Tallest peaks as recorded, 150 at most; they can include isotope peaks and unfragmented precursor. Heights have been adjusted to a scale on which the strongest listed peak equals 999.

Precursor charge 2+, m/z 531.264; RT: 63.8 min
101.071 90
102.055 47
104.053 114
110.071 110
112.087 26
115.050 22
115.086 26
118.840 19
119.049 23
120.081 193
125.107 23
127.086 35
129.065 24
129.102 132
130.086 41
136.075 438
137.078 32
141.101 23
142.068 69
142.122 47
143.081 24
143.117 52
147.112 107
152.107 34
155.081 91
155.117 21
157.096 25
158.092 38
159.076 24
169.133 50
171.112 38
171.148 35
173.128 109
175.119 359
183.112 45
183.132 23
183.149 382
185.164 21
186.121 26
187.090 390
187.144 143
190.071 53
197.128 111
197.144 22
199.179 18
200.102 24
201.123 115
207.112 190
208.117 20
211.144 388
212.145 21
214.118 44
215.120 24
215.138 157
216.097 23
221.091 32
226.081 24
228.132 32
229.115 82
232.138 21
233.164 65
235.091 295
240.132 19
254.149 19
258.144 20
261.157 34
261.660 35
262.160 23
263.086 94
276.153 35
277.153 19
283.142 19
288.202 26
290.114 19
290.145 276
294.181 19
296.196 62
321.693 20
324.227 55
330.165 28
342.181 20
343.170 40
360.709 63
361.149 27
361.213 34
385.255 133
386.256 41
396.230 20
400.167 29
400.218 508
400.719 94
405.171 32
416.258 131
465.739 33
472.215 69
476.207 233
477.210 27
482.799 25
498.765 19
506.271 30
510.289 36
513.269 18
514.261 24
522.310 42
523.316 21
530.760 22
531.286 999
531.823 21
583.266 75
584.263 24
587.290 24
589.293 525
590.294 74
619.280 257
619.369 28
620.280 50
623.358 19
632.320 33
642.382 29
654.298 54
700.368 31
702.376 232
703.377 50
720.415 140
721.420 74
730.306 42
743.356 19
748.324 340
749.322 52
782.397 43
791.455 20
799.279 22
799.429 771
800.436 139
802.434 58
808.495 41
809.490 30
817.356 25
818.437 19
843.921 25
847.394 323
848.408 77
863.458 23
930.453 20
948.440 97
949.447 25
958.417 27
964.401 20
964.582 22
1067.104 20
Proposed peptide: MMPLIADDR (90%)
PTMs: none; Chemical formula: C44H76N12O14S2; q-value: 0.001; Measured neutral mass: 1060.513 Da; Residues whose order the peaks leave open: none
Marked peaks: y7 = 799.429 | y5 = 589.293 | y7²⁺ = 400.218 | y1 = 175.119 | a2 = 235.091 | y2 = 290.145 | y4 = 476.207 | y6 = 702.376 | y7 iso1 = 800.436 | imm M = 104.053 | b2 = 263.086 | y7²⁺ iso1 = 400.719 | y5 iso1 = 590.294 | PLI internal = 324.227 | y6 iso1 = 703.377 | y7-NH3 = 782.397 | y1-NH3 = 158.092 | PLIAD internal = 510.289 | y8²⁺ = 465.739 | y3 = 405.171 | y4 iso1 = 477.210 | imm R-NH3 = 112.087 | MPL internal = 342.181

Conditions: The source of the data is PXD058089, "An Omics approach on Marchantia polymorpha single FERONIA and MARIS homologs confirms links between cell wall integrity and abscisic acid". The specimen is from Marchantia polymorpha. The sample: run type: fraction series; material: thallus with rhizoids; pooled conditions: Tak-1, Tak-2, Mpfer-1, Mpmri-1; extract: strong cation exchange fractionation; fraction: SCX fraction 7. Digestion: trypsin. MS instrument: Q Exactive Plus | fragmentation: HCD.